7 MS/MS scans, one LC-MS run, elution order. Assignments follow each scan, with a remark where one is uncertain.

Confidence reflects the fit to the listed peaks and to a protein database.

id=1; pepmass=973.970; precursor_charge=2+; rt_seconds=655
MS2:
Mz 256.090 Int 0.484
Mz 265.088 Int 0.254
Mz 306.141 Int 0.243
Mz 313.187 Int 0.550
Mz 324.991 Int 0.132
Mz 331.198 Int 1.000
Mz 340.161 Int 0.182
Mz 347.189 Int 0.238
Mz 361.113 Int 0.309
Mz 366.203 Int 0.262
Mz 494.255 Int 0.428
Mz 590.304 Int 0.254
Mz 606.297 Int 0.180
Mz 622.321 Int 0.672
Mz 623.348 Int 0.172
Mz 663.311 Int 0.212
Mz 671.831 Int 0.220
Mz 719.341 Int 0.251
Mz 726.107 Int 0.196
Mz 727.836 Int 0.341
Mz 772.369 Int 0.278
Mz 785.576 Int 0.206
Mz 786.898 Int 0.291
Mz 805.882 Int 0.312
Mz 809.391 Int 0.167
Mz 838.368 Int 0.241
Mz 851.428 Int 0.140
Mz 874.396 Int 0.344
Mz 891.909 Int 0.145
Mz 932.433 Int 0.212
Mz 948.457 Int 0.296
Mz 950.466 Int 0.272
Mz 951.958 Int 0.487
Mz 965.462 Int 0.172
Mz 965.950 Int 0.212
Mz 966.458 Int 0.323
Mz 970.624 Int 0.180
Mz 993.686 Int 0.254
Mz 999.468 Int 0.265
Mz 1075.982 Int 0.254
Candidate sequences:
* AHRPETGSYPTQQYPSK (0.60)
Precursor neutral mass: 1945.925 Da
Marked peaks:
313.19: y3-H2O
331.20: y3
622.32: y5
663.31: b12^2
851.43: y7
891.91: b16-H2O^2
965.46: p-NH3^2
999.47: b9

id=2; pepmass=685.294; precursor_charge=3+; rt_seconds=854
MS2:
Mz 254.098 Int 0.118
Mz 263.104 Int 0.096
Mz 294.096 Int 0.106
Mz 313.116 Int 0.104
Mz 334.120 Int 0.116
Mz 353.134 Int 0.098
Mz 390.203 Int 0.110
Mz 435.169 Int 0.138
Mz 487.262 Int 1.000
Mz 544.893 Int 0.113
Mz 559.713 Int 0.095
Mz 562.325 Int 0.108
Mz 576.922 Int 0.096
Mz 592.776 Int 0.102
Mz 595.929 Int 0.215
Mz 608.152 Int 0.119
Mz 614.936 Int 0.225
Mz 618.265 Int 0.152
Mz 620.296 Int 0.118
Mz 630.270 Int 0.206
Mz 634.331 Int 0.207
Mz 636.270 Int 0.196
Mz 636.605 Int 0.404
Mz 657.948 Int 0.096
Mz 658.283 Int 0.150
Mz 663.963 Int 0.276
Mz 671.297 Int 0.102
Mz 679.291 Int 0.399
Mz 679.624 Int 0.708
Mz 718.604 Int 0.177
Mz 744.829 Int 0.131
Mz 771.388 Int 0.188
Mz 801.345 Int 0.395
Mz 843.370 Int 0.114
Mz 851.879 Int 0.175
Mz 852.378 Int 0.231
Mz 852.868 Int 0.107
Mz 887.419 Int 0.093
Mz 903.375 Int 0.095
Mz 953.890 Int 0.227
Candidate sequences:
* FGM(ox)TNDDQDKDHFPTNR (0.90)
Modified residues: oxidation on M3; Elemental formula: C85H124N26O32S; Theoretical neutral mass: 2052.8596 Da; Precursor neutral mass: 2052.860 Da; Specificity: one end was not made by the enzyme
Marked peaks:
334.12: b3-H2O
390.20: y3
435.17: b4-H2O
487.26: y4
620.30: y10-H2O^2
634.33: y5
636.27: y16^3
636.61: y16^3+i
663.96: p-CH4SO^3
679.29: p-H2O^3
679.62: p-NH3^3
771.39: y6
801.35: y13^2
843.37: y14-NH3^2
851.88: y14^2
852.38: y14^2+i
953.89: y16^2

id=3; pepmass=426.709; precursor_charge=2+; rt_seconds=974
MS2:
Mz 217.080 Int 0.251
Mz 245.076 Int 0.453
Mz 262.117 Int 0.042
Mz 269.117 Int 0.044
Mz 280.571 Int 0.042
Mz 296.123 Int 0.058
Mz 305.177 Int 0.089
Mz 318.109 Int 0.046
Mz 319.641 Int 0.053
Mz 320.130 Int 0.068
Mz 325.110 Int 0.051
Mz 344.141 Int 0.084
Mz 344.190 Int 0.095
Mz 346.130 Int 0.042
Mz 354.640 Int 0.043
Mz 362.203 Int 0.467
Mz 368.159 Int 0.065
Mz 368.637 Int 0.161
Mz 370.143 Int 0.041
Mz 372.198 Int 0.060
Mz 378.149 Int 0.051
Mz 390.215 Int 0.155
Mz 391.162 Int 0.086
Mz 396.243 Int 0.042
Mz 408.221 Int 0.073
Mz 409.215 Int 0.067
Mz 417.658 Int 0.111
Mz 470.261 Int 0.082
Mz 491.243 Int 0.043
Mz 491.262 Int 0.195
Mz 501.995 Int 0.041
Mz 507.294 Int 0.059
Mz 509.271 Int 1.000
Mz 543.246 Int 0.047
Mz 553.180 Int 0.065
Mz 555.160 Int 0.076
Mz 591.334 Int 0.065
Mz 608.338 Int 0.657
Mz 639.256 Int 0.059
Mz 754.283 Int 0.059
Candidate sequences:
* DEVFGGKT (0.99)
Modified residues: none; Elemental formula: C37H57N9O14; Theoretical neutral mass: 851.4025 Da; Precursor neutral mass: 851.403 Da; Specificity: one end was not made by the enzyme
Marked peaks:
217.08: a2
245.08: b2
262.12: internal FGG
305.18: y3
344.14: b3
344.19: y4-H2O
362.20: y4
390.22: internal FGGK
491.26: y5-H2O
509.27: y5
608.34: y6

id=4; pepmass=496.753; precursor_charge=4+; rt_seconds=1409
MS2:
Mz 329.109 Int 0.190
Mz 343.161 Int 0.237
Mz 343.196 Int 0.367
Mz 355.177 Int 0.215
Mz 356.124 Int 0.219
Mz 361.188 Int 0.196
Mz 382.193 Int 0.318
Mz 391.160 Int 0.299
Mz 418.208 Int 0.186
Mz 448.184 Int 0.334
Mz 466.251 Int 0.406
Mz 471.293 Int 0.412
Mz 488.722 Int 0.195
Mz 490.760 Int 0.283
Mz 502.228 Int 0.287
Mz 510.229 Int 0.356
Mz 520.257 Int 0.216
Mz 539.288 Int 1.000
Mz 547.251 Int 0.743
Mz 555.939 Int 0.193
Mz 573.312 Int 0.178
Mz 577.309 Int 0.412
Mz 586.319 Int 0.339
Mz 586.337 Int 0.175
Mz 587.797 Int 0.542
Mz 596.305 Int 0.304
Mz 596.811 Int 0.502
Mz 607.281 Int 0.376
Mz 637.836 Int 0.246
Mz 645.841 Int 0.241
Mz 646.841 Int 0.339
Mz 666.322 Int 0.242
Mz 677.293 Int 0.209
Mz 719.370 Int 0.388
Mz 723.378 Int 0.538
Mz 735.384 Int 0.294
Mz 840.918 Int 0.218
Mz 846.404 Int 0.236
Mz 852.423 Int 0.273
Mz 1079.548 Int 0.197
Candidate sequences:
* FGVNEFVNPKEHDKPVQ (0.99)
Modified residues: none; Elemental formula: C90H134N24O27; Theoretical neutral mass: 1982.9850 Da; Precursor neutral mass: 1982.983 Da; Specificity: one end was not made by the enzyme
Marked peaks:
343.16: internal VNE
343.20: y3
361.19: internal FVN
391.16: internal NEF
418.21: b4
471.29: y4
490.76: y8^2
510.23: internal KEHD
539.29: y9^2
547.25: b5
586.32: y5
587.80: y10-NH3^2
596.31: y10^2
607.28: internal PKEHD
645.84: y11^2
677.29: b6-NH3
719.37: y12^2
723.38: y6
840.92: y14^2
852.42: y7

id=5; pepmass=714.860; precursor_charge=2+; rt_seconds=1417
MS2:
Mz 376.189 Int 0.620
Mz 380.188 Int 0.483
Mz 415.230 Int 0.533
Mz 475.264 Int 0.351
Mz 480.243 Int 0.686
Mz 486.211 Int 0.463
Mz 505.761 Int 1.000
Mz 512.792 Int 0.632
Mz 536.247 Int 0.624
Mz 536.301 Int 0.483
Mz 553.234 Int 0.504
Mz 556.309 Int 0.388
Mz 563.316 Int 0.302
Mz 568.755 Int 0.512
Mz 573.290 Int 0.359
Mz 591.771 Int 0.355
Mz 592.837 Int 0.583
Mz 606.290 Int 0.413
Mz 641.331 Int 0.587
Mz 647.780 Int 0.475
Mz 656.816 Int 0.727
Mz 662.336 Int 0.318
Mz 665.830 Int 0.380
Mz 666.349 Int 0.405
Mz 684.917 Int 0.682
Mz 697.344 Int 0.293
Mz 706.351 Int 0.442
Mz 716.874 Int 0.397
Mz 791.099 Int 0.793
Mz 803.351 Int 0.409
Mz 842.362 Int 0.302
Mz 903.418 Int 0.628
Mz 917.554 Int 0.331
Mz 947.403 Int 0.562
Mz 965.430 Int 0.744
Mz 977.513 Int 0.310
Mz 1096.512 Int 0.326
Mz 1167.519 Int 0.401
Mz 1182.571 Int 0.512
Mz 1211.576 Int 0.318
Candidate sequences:
* FVGDSRSSIFDAK (0.99)
Modified residues: none; Elemental formula: C63H97N17O21; Theoretical neutral mass: 1427.7045 Da; Precursor neutral mass: 1427.705 Da; Specificity: one end was not made by the enzyme
Marked peaks:
376.19: internal IFD
480.24: y4
505.76: y9^2
606.29: b11^2
641.33: y12^2
662.34: b6
706.35: p-NH3^2
1182.57: y11
1211.58: b11

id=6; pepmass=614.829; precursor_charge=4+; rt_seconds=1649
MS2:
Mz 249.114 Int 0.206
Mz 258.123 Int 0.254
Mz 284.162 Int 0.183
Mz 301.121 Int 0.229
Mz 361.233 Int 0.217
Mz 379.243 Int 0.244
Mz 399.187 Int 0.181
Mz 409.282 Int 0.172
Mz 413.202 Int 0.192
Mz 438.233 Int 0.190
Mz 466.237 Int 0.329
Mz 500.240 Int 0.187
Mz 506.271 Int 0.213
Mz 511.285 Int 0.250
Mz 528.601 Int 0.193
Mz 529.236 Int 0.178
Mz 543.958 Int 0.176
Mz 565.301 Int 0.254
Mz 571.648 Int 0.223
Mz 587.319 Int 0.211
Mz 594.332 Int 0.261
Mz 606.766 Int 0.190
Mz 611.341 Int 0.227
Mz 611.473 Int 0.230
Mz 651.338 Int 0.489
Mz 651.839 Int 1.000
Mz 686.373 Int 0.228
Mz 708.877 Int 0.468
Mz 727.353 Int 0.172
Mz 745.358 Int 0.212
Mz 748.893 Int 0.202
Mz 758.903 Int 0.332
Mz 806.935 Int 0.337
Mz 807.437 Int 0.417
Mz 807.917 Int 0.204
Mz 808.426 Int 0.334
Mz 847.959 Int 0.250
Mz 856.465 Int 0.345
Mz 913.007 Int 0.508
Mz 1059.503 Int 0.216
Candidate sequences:
* HKIATPANWKPGDPVVISPDVTN (0.60)
Precursor neutral mass: 2455.287 Da
Marked peaks:
361.23: b3-H2O
379.24: b3
399.19: internal SPDV
409.28: internal PVVI
413.20: internal ISPD
708.88: b13^2
727.35: y7-H2O
745.36: y7
748.89: b14-NH3^2
806.94: b15^2
807.44: b15^2+i
847.96: b16-NH3^2
856.47: b16^2
913.01: b17^2

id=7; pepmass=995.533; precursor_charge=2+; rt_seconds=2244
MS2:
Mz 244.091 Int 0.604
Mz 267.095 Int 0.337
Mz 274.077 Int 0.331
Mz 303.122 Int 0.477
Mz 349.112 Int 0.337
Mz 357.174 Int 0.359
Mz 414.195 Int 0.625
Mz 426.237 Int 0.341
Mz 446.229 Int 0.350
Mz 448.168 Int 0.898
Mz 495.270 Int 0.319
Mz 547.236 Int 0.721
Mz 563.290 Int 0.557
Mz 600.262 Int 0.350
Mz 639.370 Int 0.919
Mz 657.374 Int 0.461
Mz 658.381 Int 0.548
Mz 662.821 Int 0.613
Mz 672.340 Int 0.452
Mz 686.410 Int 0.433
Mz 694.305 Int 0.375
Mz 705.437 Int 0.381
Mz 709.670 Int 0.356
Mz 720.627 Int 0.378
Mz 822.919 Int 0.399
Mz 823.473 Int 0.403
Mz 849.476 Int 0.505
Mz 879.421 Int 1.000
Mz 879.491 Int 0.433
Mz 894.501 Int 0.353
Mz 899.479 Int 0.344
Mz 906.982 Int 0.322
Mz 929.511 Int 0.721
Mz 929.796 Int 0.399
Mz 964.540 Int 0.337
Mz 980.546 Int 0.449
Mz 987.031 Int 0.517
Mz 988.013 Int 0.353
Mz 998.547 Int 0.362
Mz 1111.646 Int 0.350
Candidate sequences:
* VITETLGGQVLGKFVENAD (0.90)
Modified residues: none; Elemental formula: C88H144N22O30; Theoretical neutral mass: 1989.0419 Da; Precursor neutral mass: 1989.051 Da; Specificity: one end was not made by the enzyme
Marked peaks:
414.20: internal VENA
448.17: y4
547.24: y5
639.37: b6-H2O
657.37: b6
694.31: y6
879.42: y8
899.48: b9
980.55: b10-H2O
987.03: p-NH3^2
998.55: b10
1111.65: b11

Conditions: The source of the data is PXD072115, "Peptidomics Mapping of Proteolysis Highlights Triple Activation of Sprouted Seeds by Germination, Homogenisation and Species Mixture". Acquisition instrument: timsTOF Pro.